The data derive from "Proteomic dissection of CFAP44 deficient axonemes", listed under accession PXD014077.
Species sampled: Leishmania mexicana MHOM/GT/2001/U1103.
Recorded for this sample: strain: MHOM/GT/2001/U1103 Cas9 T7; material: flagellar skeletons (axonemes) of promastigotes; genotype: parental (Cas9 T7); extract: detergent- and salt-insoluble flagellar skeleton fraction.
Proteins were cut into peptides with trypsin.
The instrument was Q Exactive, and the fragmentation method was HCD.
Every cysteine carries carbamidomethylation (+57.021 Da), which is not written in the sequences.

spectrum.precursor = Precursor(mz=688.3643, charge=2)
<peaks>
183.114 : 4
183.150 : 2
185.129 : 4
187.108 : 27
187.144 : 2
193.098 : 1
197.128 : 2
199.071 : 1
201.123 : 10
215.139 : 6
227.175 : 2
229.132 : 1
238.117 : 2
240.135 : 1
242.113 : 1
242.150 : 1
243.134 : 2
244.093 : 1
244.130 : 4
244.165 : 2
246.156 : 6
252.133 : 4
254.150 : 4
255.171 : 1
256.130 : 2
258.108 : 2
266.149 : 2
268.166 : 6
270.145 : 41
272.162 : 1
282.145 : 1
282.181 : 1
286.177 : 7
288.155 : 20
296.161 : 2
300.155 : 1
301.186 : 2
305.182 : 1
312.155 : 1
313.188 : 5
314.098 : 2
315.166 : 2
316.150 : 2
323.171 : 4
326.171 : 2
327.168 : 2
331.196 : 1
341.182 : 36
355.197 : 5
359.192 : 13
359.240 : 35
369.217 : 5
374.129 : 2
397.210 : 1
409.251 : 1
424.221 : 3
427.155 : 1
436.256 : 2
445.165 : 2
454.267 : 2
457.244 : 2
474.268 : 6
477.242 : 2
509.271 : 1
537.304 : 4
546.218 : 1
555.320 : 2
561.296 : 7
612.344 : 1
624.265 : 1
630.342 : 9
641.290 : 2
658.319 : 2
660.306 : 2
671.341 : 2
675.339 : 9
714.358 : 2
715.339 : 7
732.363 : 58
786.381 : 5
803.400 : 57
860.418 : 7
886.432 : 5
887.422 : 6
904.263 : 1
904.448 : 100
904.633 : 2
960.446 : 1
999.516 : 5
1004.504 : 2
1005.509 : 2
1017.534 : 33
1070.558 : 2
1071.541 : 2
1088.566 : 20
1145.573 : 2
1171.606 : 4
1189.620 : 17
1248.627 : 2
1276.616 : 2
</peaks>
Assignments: 246.156 y2, 359.240 y3, 474.268 y4, 561.296 y5, 675.339 y6, 732.363 y7, 803.400 y8, 904.448 y9, 1017.534 y10, 509.271 y10++, 1088.566 y11, 1189.620 y12, 187.108 b2, 288.155 b3, 359.192 b4, 229.132 y2-NH3, 457.244 y4-NH3, 658.319 y6-NH3, 714.358 y7-H2O, 715.339 y7-NH3, 786.381 y8-NH3, 886.432 y9-H2O, 887.422 y9-NH3, 999.516 y10-H2O, 1070.558 y11-H2O, 1071.541 y11-NH3, 1171.606 y12-H2O, 270.145 b3-H2O, 341.182 b4-H2O, 454.267 b5-H2O, 331.196 a4, 183.114 int(VT-H2O), 185.129 int(AL), 187.144 int(LT-CO), 197.128 int(LT-H2O), 201.123 int(VT), 215.139 int(LT), 254.150 int(VTA-H2O), 268.166 int(TAL-H2O), 272.162 int(VTA), 286.177 int(TAL), 300.155 int(DLA), 316.150 int(SDL), 374.129 int(GNSD)
Peptide: SVTALTAGNSDLAR [0.99]
Theoretical neutral mass: 1374.7103 Da
Error: +2.7 ppm
Explained intensity: 82%
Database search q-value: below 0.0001
From protein: Uncharacterized protein (LMXM_17_0010, E9ARC2)
Protein positions: 410-423
Order taken from the database: S1-V2, A13-R14